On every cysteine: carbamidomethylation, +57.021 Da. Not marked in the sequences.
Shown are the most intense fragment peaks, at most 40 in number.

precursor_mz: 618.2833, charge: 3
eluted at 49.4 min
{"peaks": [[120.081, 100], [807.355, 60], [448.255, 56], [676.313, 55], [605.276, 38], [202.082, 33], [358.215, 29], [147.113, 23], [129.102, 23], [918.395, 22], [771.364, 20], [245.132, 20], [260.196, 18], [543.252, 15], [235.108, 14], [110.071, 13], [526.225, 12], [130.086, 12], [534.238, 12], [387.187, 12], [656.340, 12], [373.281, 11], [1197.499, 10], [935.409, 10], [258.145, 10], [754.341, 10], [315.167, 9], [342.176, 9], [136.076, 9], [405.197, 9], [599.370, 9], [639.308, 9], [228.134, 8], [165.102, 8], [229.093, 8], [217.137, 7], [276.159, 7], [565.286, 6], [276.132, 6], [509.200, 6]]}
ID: SNLNNIDFQMAAEEEK, 99%
Chemical formula: C77H121N21O30S
Monoisotopic mass: 1851.8309 Da
Intensity explained: 73%
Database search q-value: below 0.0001
Protein's organism: Mus musculus
Measured neutral mass: 1851.828 Da
Ion assignments:
- 120.081: Imm-F
- 129.102: y1-H2O+
- 130.086: y1-NH3+
- 147.113: y1+
- 202.082: b2+
- 228.134: internal NL
- 229.093: internal NN
- 258.145: y2-H2O+
- 276.132: internal FQ
- 276.159: y2+
- 315.167: b3+
- 342.176: internal NLN
- 387.187: y3-H2O+
- 405.197: y3+
- 526.225: b5-NH3+
- 534.238: y4+
- 543.252: b5+
- 605.276: y5+
- 639.308: b6-NH3+
- 656.340: b6+
- 676.313: y6+
- 754.341: b7-NH3+
- 771.364: b7+
- 807.355: y7+
- 918.395: y8-NH3+
- 935.409: y8+
- 1197.499: y10+

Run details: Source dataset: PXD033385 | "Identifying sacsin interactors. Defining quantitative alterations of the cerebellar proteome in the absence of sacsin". The study's record names Homo sapiens and Mus musculus. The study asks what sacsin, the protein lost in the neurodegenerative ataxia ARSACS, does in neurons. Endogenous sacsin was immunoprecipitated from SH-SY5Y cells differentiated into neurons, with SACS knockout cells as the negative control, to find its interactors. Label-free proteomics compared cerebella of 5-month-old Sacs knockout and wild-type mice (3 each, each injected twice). The sample: strain: C57BL/6; material: cerebellum; genotype: wild type; extract: whole tissue lysate (8 M urea); method: Orbitrap Exploris 480. The digest was prepared with trypsin. Ions fragmented via HCD.